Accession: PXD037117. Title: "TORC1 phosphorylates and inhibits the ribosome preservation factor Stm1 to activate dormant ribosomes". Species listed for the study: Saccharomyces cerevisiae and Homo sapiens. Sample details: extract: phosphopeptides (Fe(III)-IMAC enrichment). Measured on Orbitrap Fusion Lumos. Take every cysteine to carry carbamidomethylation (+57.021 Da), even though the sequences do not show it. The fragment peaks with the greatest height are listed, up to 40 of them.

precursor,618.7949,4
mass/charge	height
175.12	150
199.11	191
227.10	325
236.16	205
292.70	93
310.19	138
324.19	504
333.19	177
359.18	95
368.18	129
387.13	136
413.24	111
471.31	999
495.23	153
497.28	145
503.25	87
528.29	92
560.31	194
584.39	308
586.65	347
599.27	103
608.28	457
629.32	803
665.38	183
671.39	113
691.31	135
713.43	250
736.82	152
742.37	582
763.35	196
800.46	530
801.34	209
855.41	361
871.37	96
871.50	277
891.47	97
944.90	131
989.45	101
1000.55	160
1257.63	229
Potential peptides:
1. EKRT(ph)PAPEPEPCEASELPAKR | confident
Mods: phosphorylation on T4
Formula: C101H167N30O38PS
Calculated monoisotopic mass: 2471.1516 Da
Bond coverage: 10 of 20
Stretches of unproven order: E1-A6, P7-E8, P9-E10, P11-C12, P18-K20
Fragment ions:
y(4): 471.31
y(11)²⁺: 629.32
y(13)²⁺: 742.37
y(7): 800.46
b(10)²⁺: 608.28
y(15)²⁺: 855.41
internal PE: 227.10
y(5): 584.39
y(8): 871.50
y(6): 713.43
y(11): 1257.63
b(13)²⁺: 801.34
y(4)²⁺: 236.16
b(6): 763.35
internal PE-CO: 199.11
b(6)-H3PO4: 665.38
b(6)-H3PO4²⁺: 333.19
y(9): 1000.55
b(8)²⁺: 495.23
b(12)²⁺: 736.82
y(1): 175.12
b(4)-H3PO4: 497.28
internal EPC: 387.13
b(16)²⁺: 944.90
b(10)-H2O²⁺: 599.27
b(8): 989.45
b(8)-H3PO4: 891.47
b(15)-H2O²⁺: 871.37
y(5)²⁺: 292.70